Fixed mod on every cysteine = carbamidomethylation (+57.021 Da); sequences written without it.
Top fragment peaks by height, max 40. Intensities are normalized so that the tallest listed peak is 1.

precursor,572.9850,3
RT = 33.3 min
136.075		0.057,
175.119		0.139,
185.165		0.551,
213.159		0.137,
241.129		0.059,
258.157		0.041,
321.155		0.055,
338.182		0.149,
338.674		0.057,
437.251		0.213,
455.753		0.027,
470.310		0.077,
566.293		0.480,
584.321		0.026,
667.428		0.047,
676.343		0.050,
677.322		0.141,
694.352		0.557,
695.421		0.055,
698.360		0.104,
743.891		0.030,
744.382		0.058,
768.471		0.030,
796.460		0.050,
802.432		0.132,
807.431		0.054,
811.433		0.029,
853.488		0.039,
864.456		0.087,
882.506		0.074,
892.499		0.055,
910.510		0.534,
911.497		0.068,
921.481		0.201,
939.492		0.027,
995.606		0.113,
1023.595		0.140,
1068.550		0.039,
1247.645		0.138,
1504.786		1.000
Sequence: LVTRPGATGGLQEVYR (very strong)
Chemical formula: C75H125N23O23 | Precursor error: +0.8 ppm | Intensity explained: 90% | Cleavages seen: 12 of 15 | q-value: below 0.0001 | Protein match: Malate dehydrogenase (SMACR_04464, A0A8S9A2X6) | Location: 223-238 | Organism: Sordaria macrospora | Order taken from the database: T3-R4, P5-A7
Assigned peaks: 136.075 -> imm. Y, 175.119 -> y1, 185.165 -> a2, 213.159 -> b2, 258.157 -> internal TR, 321.155 -> y2-NH3, 338.182 -> y2, 338.674 -> y5-H2O++, 437.251 -> y3, 470.310 -> b4, 566.293 -> y4, 667.428 -> a7, 676.343 -> y5-H2O, 677.322 -> y5-NH3, 694.352 -> y5, 695.421 -> b7, 743.891 -> y14-H2O++, 744.382 -> y14-NH3++, 768.471 -> a8, 796.460 -> b8, 802.432 -> y15++, 807.431 -> y6, 853.488 -> b9, 864.456 -> y7, 892.499 -> b10-H2O, 910.510 -> b10, 921.481 -> y8, 1023.595 -> b11, 1247.645 -> y12, 1504.786 -> y14

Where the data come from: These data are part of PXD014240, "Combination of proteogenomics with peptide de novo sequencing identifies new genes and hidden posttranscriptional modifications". Sample origin: Sordaria macrospora. Sample conditions: strain: R19027 (wild type); genotype: wild type; genome: PRJNA391581; material: mycelium; time: 7 days; medium: BMM liquid medium; method: trypsin digestion, pH 8. The proteins had been digested by trypsin.